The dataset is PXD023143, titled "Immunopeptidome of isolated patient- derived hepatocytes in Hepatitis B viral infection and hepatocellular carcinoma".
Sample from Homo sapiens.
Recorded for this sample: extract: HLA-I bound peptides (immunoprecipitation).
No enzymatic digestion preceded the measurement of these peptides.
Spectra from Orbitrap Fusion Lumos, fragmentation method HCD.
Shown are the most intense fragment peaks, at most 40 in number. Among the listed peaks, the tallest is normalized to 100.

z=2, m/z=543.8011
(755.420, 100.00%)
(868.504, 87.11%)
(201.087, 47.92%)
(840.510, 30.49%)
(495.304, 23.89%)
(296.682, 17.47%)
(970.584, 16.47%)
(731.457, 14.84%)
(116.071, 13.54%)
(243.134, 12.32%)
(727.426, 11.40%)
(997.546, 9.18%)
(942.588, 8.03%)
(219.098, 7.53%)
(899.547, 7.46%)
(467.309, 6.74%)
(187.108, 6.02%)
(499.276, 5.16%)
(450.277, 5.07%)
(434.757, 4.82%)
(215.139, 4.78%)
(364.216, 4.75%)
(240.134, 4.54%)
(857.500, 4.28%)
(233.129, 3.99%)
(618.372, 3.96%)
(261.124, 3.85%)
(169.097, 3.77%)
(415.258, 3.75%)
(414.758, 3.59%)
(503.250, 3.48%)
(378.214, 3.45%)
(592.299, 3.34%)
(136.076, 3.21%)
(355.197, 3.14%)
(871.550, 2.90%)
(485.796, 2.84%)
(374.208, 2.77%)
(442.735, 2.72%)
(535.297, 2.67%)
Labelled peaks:
m/z 755.420: b6+
m/z 868.504: b7+
m/z 201.087: y2-H2O+
m/z 840.510: a7+
m/z 495.304: b4+
m/z 296.682: b5++
m/z 243.134: int. LE
m/z 727.426: a6+
m/z 997.546: b8+
m/z 219.098: y2+
m/z 467.309: a4+
m/z 499.276: b8++
m/z 434.757: b7++
m/z 215.139: int. LE-CO
m/z 233.129: int. PY-CO
m/z 261.124: int. PY
m/z 503.250: int. PYLE
m/z 378.214: b6++
m/z 592.299: y5+
m/z 136.076: immonium Y
m/z 374.208: int. LPY
Suggested sequence: RPQLPYLEA
ID confidence: very strong
Close rivals: nothing close
Modifications: none | Formula: C50H79N13O14 | Intensity explained: 77% | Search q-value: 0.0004 | Source protein: Cytochrome P450 1A2 (CYP1A2, P05177) | Location: 362-370 | Organism: Homo sapiens | Neutral mass: 1085.588 Da | Stretches of unproven order: R1-L4